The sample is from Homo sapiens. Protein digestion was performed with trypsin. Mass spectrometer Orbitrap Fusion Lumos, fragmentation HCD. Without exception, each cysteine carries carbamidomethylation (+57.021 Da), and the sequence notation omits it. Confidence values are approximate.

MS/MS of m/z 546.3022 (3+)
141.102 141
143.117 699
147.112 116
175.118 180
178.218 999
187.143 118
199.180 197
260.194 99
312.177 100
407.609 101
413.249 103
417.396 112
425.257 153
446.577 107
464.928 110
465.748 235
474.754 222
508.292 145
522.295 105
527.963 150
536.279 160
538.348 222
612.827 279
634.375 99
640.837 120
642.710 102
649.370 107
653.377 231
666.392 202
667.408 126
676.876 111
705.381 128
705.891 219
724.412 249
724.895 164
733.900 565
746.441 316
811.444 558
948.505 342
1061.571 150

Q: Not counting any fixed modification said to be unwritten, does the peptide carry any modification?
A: Yes. Modification list: a diglycine remnant of ubiquitin on K3.

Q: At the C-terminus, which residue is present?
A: Arginine, i.e. R.

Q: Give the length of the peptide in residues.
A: 13 residues in total.

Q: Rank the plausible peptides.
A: GLK[+114.0429]YIHSADIIHR
Reliability: almost certain
Alternatives: none found

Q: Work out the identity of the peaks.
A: y1 175.118, y2 312.177, y3 425.257, y4 538.348, y5 653.377, y6 724.412, y7 811.444, y8 948.505, y8++ 474.754, y9 1061.571, y10++ 612.827, y11++ 733.900, b3 413.249, y8-H2O++ 465.748, y9-H2O++ 522.295, y11-H2O++ 724.895, a2 143.117